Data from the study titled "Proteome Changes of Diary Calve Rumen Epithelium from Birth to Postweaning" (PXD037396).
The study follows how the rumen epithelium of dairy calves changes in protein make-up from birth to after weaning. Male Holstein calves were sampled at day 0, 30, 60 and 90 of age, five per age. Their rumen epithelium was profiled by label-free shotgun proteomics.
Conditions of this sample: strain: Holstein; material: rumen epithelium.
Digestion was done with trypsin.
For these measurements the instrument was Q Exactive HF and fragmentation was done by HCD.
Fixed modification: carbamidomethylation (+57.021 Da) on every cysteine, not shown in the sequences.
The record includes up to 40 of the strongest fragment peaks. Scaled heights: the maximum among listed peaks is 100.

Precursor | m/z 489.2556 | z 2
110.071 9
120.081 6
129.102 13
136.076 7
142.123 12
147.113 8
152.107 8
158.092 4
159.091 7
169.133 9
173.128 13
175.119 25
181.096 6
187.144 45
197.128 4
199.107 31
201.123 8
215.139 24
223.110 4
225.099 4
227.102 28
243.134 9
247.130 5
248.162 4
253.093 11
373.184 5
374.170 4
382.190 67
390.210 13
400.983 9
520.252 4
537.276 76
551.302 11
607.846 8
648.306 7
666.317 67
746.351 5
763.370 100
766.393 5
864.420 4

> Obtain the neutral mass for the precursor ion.
Take the m/z, subtract 1.00728, multiply what remains by 2, and you get 976.497 Da.

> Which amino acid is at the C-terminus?
Arginine, i.e. R.

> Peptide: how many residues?
Number of residues: 8.

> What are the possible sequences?
LTPEFSQR, 99%

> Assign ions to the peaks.
120.081,Imm-F
158.092,y1-NH3
175.119,y1
181.096,internal TP-H2O
187.144,a2
197.128,b2-H2O
199.107,internal TP
215.139,b2
227.102,internal PE
373.184,y3-NH3
374.170,internal PEF
382.190,y6++
390.210,y3
520.252,y4-NH3
537.276,y4
648.306,y5-H2O
666.317,y5
746.351,y6-NH3
763.370,y6
864.420,y7

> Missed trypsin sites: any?
No missed cleavages.

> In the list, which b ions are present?
b2.

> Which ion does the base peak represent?
At m/z 763.370 the ion is y6, which denotes the last 6 residues (PEFSQR), charge 1+.